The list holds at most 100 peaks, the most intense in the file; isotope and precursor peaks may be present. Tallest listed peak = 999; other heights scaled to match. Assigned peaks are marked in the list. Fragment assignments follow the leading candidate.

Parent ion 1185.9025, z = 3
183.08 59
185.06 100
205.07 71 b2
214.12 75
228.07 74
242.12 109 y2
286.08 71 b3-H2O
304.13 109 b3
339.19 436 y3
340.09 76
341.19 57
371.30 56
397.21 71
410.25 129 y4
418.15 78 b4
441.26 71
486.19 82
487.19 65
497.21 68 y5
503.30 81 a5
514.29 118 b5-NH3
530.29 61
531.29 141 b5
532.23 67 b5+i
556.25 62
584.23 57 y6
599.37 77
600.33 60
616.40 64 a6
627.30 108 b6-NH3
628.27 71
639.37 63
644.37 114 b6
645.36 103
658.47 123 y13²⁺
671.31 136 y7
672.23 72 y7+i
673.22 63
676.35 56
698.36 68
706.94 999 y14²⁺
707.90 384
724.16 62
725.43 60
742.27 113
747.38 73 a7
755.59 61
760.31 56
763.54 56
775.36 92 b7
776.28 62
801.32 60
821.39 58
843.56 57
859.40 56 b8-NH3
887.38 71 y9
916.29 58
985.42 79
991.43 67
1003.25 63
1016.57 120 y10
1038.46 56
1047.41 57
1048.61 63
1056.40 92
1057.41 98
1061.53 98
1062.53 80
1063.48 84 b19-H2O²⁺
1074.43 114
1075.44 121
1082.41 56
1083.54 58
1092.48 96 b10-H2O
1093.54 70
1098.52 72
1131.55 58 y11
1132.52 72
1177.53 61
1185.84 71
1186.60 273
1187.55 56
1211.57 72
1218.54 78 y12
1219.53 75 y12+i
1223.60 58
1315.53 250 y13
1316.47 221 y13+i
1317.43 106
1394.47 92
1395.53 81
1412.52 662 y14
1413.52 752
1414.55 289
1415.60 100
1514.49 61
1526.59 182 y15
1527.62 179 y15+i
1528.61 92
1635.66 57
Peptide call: GFVNILMTSFLQYISSEVNPPSDETDSSSAPSK(+8.01) 99%
Modified residues: a heavy SILAC label on K33
Chemical formula: C149[13C]6H239N35[15N]2O56S
Explained intensity: 47%
Protein match: Eukaryotic translation initiation factor 4 gamma 2 (EIF4G2, P78344)
Location: 767-799
Protein's organism: Homo sapiens

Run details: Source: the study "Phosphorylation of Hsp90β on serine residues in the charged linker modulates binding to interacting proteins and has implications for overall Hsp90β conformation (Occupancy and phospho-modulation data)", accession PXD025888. Taxon: Homo sapiens. The spectra were recorded on Orbitrap Fusion. Fragments were measured at unit resolution, so match them within 0.5 m/z.